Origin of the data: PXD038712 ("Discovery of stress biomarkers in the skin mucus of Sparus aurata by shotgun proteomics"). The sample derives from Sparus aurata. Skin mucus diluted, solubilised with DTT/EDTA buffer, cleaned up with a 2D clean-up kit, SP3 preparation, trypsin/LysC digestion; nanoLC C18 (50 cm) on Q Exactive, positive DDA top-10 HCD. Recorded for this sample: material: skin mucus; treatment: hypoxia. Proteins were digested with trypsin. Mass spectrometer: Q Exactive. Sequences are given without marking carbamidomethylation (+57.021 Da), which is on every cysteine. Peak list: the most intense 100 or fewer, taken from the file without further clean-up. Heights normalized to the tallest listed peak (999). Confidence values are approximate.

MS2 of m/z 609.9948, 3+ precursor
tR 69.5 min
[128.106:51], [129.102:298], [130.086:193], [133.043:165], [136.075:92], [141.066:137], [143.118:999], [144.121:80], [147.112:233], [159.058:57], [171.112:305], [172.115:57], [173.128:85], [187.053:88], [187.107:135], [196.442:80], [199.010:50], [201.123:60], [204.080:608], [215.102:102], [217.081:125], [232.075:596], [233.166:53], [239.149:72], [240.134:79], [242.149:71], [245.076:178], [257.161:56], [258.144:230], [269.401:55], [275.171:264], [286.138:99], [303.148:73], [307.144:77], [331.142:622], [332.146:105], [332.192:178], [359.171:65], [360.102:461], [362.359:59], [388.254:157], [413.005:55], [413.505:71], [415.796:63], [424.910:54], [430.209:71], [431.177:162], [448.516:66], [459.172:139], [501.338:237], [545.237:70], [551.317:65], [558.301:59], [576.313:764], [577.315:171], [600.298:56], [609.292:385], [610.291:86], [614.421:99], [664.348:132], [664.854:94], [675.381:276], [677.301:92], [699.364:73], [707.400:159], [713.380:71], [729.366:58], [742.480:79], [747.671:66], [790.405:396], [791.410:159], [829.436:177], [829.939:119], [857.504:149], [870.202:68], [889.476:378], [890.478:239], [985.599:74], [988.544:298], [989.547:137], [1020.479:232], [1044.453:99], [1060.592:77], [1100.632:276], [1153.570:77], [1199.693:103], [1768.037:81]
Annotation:
129.10  y1-H2O
130.09  y1-NH3
143.12  a2
144.12  a2 isotope
147.11  y1
171.11  b2
172.12  b2 isotope
257.16  y2-H2O
258.14  a3
275.17  y2
286.14  b3
360.10  internal DED
388.25  y3
459.17  internal VDED
501.34  y4
614.42  y5
707.40  y12^2+
742.48  y6
829.44  y14^2+
829.94  y14^2+ isotope
857.50  y7
985.60  y8
1100.63  y9
1199.69  y10
ID: AVDEDVVDKDQILLQK (near certain)
Modified residues: none | Theoretical neutral mass: 1826.9626 Da | Backbone bonds with an ion: 13 of 15 | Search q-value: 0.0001 | From protein: Septin (zgc:63587, A0A671TLZ5) | Residues: 327-342 | Protein's organism: Sparus aurata | Neutral mass: 1826.963 Da
Likely also present: CAVVDVPFGGAK, 2+, precursor 610.31. Ions: b2 232.08, b3 331.14, y4 332.19, b4 430.21, b5 545.24, y6 576.31, y7 675.38, y8 790.41, y9 889.48, y10 988.54